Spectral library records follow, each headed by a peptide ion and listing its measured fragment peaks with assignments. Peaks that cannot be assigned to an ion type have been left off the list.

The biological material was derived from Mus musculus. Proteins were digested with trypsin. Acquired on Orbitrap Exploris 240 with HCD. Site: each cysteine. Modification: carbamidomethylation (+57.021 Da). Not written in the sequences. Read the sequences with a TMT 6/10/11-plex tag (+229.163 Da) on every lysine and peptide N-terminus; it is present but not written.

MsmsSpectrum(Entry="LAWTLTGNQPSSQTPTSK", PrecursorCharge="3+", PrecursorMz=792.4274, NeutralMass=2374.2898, ions={157.095: (5, "int. PS-CO"), 185.089: (6, "int. PS"), 199.104: (5, "int. TP"), 216.095: (6, "int. SQ"), 230.166: (34, "cleaved tag"), 273.115: (5, "int. TGN"), 315.254: (4, "a1"), 331.202: (7, "y4 2+"), 343.249: (9, "b1"), 376.270: (17, "y1"), 400.176: (6, "int. QPSS"), 414.285: (17, "b2"), 463.301: (20, "y2"), 564.347: (17, "y3"), 572.366: (7, "a3"), 600.362: (24, "b3"), 661.398: (100, "y4"), 673.413: (4, "a4"), 683.397: (12, "b4-H2O"), 701.406: (42, "b4"), 762.443: (22, "y5"), 796.476: (8, "b5-H2O"), 814.488: (32, "b5"), 890.498: (5, "y6"), 915.537: (13, "b6"), 972.557: (11, "b7"), 977.529: (6, "y7"), 1058.604: (5, "a8"), 1064.563: (6, "y8"), 1086.601: (14, "b8"), 1143.602: (5, "y9-H2O"), 1161.611: (14, "y9"), 1186.657: (4, "a9"), 1214.654: (11, "b9")})
Probability correct: 99%

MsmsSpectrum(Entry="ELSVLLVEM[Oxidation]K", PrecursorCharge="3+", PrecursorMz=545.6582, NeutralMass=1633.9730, ions={201.120: (2, "int. LS"), 227.172: (3, "int. LL"), 229.115: (5, "int. VE"), 230.167: (16, "cleaved tag"), 359.207: (12, "b1"), 376.270: (31, "y1"), 459.305: (33, "y2-CH4SO"), 472.290: (14, "b2"), 523.303: (16, "y2"), 531.325: (5, "a3"), 541.310: (18, "b3-H2O"), 559.320: (55, "b3"), 588.346: (55, "y3-CH4SO"), 630.392: (18, "a4"), 634.332: (2, "y3-H2O"), 640.377: (21, "b4-H2O"), 652.343: (20, "y3"), 658.387: (100, "b4"), 687.412: (24, "y4-CH4SO"), 743.475: (7, "a5"), 751.409: (10, "y4"), 771.468: (84, "b5"), 800.496: (5, "y5-CH4SO"), 856.558: (3, "a6"), 884.550: (15, "b6")})
Probability correct: 99%